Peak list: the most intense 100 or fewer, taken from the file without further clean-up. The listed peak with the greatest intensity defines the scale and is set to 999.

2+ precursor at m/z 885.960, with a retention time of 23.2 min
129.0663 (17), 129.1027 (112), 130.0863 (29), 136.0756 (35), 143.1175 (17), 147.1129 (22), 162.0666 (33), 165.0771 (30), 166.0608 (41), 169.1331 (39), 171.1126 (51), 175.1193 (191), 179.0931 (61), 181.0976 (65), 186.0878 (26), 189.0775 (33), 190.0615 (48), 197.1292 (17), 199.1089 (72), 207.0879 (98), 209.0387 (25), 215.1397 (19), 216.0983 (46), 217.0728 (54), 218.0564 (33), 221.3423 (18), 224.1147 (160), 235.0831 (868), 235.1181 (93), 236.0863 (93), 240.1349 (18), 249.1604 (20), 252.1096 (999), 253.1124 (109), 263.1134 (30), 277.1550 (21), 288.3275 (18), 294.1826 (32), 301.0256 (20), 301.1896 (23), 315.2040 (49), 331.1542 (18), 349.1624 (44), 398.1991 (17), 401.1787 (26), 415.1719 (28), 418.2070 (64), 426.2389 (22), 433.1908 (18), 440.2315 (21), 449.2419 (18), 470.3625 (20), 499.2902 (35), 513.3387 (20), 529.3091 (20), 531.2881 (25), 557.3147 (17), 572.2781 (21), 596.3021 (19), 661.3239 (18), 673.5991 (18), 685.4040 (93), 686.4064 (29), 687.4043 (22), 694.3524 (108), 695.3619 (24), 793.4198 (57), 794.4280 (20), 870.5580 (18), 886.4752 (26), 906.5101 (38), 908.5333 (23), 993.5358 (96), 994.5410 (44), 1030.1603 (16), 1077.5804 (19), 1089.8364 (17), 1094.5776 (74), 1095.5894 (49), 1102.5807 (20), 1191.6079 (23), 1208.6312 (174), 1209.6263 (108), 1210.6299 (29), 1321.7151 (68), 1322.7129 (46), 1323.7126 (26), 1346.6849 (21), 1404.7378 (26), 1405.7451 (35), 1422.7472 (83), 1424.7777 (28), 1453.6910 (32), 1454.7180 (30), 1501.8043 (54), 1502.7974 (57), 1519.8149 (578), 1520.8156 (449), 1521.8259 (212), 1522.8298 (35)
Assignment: NHPTINTSLVYIGADR
Est. probability: 0.99
Mods: none; Chemical formula: C77H123N23O25; Theoretical neutral mass: 1769.9060 Da; Matched intensity: 79%; Cleavages seen: 12 of 15; Protein: ATP citrate lyase, alpha subunit (aclA, A0A0K2G940); Position in protein: 75-90; Taxon: Nitrospira moscoviensis; Observed mass: 1769.905 Da
Explained peaks:
- 129.0663: internal-GA
- 136.0756: immonium Y
- 143.1175: internal-IG-28
- 171.1126: internal-IG
- 175.1193: y1
- 181.0976: internal-PT-18
- 197.1292: internal-TI-18
- 199.1089: internal-PT
- 215.1397: internal-TI
- 216.0983: internal-NT
- 224.1147: a2
- 235.0831: b2-17
- 235.1181: internal-HP
- 236.0863: b2-17 M+1
- 249.1604: internal-YI-28
- 252.1096: b2
- 253.1124: b2 M+1
- 277.1550: internal-YI
- 331.1542: b3-18
- 349.1624: b3
- 401.1787: y4-17
- 418.2070: y4
- 426.2389: internal-PTIN
- 433.1908: b4-17
- 531.2881: y5
- 596.3021: y11-17(2+)
- 694.3524: y6
- 695.3619: y6 M+1
- 793.4198: y7
- 794.4280: y7 M+1
- 906.5101: y8
- 993.5358: y9
- 994.5410: y9 M+1
- 1077.5804: b10
- 1094.5776: y10
- 1095.5894: y10 M+1
- 1191.6079: y11-17
- 1208.6312: y11
- 1209.6263: y11 M+1
- 1210.6299: y11 M+2
- 1321.7151: y12
- 1322.7129: y12 M+1
- 1323.7126: y12 M+2
- 1404.7378: y13-18
- 1405.7451: y13-17
- 1422.7472: y13
- 1501.8043: y14-18
- 1502.7974: y14-17
- 1519.8149: y14
- 1520.8156: y14 M+1
- 1521.8259: y14 M+2
- 1522.8298: y14 M+3

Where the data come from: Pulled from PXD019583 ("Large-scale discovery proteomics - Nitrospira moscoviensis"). Sample species: Nitrospira moscoviensis. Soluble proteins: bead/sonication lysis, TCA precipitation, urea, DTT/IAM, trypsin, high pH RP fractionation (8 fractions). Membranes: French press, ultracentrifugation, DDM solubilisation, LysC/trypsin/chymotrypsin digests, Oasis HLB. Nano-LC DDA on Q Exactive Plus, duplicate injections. Conditions of this sample: strain: M-1; genome: NZ_CP011801.1; material: cells; medium: NOB mineral salts medium with nitrite; setting: membrane bioreactor, steady state; extract: membrane protein fraction (DDM solubilised). Peptides were generated by digestion with trypsin.